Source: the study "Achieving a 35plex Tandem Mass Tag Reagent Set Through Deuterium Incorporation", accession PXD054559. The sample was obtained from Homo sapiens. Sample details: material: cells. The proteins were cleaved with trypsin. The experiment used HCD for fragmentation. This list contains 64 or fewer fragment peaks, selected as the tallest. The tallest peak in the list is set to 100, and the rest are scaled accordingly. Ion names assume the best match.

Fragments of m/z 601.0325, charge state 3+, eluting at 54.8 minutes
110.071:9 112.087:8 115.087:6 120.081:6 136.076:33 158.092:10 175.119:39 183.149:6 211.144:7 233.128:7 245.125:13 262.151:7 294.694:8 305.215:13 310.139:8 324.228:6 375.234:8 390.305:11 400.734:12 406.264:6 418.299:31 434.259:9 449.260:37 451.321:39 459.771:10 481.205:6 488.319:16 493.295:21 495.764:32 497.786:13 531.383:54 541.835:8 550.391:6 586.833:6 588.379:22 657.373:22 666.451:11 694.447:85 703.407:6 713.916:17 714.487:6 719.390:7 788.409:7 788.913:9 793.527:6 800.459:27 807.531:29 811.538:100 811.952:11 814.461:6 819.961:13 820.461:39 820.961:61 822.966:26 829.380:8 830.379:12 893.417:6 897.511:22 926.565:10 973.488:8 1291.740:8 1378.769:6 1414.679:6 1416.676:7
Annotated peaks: {"451.32": "y1 +K(tmtpro)", "588.38": "y2 +H", "294.69": "y2^2", "703.41": "y3 +D", "800.46": "y4 +P", "400.73": "y4^2", "897.51": "y5 +P", "449.26": "y5^2", "497.79": "y6^2 +P", "418.30": "b1 +(tmtpro)-I", "531.38": "b2 +I", "694.45": "b3 +Y", "807.53": "b4 +I", "390.31": "a1", "666.45": "a3", "183.15": "int. IP-CO", "211.14": "int. IP", "310.14": "int. PPD", "110.07": "immonium H", "136.08": "immonium Y", "305.22": "tag ion"}
First choice: (tmtpro)-IIYIPPPDHK(tmtpro) [high]
Modified residues: a TMTpro tag on the N-terminus and a TMTpro tag on K10
Matched intensity: 43%
Bond coverage: 9 of 9
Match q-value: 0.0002
Source protein: ATPase family gene 2 protein homolog B (AFG2B, Q9BVQ7)
Measured neutral mass: 1800.076 Da